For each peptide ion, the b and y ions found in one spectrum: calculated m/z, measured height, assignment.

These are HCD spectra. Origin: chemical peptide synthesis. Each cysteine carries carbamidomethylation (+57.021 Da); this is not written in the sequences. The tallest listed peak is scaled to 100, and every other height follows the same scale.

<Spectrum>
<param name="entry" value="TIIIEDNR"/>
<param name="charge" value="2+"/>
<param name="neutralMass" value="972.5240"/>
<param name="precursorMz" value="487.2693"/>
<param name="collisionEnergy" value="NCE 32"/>
<x>175.119 215.139 289.162 323.661 328.223 404.189 533.231 646.315 759.400 872.484</x>
<relInt>41 74 49 1 5 11 29 54 100 2</relInt>
<ann>"y1" "b2" "y2" "y5^2" "b3" "y3" "y4" "y5" "y6" "y7"</ann>
</Spectrum>

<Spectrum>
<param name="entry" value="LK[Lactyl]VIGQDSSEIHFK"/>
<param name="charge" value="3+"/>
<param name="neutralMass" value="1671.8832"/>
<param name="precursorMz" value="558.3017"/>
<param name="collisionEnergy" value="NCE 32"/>
<x>147.113 216.124 263.684 272.666 292.194 294.181 314.207 337.187 356.224 380.703 413.276 413.737 424.219 431.240 457.253 481.733 526.360 544.324 545.762 574.273 583.381 630.815 673.367 680.349 711.440 760.399 780.407 826.467 847.431 913.499 962.458 1090.516 1147.538 1242.658 1260.622</x>
<relInt>19 1 3 1 4 31 100 3 2 15 74 4 3 40 2 1 29 24 4 12 15 15 15 5 7 38 3 6 32 3 45 3 20 1 6</relInt>
<ann>"y1" "y3^2" "b4^2" "y4^2" "b5^2" "y2" "b2" "y5^2" "b6^2" "y6^2" "b3" "b7^2" "y7^2" "y3" "b8^2" "y8^2" "b4" "y4" "y9^2" "y10^2" "b5" "y11^2" "y5" "y12^2" "b6" "y6" "y13^2" "b7" "y7" "b8" "y8" "y9" "y10" "b11" "y11"</ann>
</Spectrum>

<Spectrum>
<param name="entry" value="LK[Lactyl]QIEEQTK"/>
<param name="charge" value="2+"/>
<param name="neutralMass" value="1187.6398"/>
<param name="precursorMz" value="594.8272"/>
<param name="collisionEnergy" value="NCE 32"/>
<x>147.113 248.160 314.207 317.656 342.700 374.198 376.219 407.221 438.227 442.266 471.251 505.262 521.774 538.285 555.350 634.304 684.393 747.388 813.435 875.447 941.494 1042.542 1075.563</x>
<relInt>13 19 89 1 1 1 12 1 1 34 2 22 1 29 4 43 2 63 2 100 1 1 17</relInt>
<ann>"y1" "y2" "b2" "y5^2" "b5^2" "y6^2" "y3" "b6^2" "y7^2" "b3" "b7^2" "y4" "b8^2" "y8^2" "b4" "y5" "b5" "y6" "b6" "y7" "b7" "b8" "y8"</ann>
</Spectrum>

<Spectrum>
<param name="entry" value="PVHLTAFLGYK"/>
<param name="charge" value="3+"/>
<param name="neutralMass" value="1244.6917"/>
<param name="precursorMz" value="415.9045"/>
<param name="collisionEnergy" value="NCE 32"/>
<x>147.113 167.597 197.128 224.139 240.644 274.663 310.176 310.182 314.179 334.187 349.697 367.198 383.716 447.271 480.282 525.293 548.319 550.300 574.827 627.350 698.387 766.425 799.435 912.519 936.530</x>
<relInt>93 2 6 5 8 33 39 39 15 74 7 100 7 17 77 9 25 5 6 28 42 20 21 5 6</relInt>
<ann>"y1" "b3^2" "b2" "b4^2" "y4^2" "b5^2" "y2" "b6^2" "y5^2" "b3" "y6^2" "y3" "b7^2" "b4" "y4" "y9^2" "b5" "b10^2" "y10^2" "y5" "y6" "b7" "y7" "y8" "b9"</ann>
</Spectrum>

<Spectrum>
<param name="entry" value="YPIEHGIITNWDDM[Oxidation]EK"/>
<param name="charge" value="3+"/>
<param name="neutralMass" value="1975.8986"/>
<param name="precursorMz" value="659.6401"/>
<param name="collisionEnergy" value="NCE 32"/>
<x>147.113 212.099 261.123 276.155 374.207 405.711 420.166 462.253 477.187 503.250 512.777 527.711 569.798 640.309 653.245 737.835 802.357 839.324 851.383 858.898 907.425 923.499 953.367 1024.546 1054.415 1138.589</x>
<relInt>59 1 23 28 5 1 4 9 8 6 1 2 10 1 2 12 10 31 10 30 100 31 41 5 54 15</relInt>
<ann>"y1" "y3^2" "b2" "y2" "b3" "b7^2" "y6^2" "b8^2" "y7^2" "b4" "b9^2" "y8^2" "b10^2" "b5" "y5" "y12^2" "y13^2" "y6" "b14^2" "y14^2" "y15^2" "b8" "y7" "b9" "y8" "b10"</ann>
</Spectrum>